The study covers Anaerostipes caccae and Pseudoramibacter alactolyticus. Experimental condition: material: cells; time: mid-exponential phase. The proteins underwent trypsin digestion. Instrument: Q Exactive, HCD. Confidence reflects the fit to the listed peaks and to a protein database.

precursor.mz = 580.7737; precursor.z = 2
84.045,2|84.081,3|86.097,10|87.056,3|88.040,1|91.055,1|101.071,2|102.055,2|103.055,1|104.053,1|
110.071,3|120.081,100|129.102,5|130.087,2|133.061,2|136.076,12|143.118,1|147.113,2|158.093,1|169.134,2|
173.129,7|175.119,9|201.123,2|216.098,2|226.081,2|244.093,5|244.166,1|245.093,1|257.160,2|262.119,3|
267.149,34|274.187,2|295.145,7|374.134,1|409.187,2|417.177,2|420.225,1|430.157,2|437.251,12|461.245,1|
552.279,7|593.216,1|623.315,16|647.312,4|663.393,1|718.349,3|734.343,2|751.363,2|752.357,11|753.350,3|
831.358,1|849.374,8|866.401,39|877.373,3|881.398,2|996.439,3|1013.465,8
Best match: FFNEADYVR, probability 0.99
Modifications: none | Molecular formula: C54H73N13O16 | Monoisotopic mass: 1159.5298 Da | Backbone bonds with an ion: 8 of 8 | Observed mass: 1159.533 Da
Labelled peaks: {"84.045": "immonium E-H2O", "87.056": "immonium N", "88.040": "immonium D", "102.055": "immonium E", "120.081": "immonium F", "136.076": "immonium Y", "158.093": "y1-NH3", "175.119": "y1", "216.098": "int. NE-CO", "226.081": "int. NE-H2O", "244.093": "int. NE", "257.160": "y2-NH3", "262.119": "int. FN", "267.149": "a2", "274.187": "y2", "295.145": "b2", "409.187": "b3", "420.225": "y3-NH3", "430.157": "int. NEAD", "437.251": "y3", "552.279": "y4", "623.315": "y5", "734.343": "y6-H2O", "752.357": "y6", "849.374": "y7-NH3", "866.401": "y7", "996.439": "y8-NH3", "1013.465": "y8"}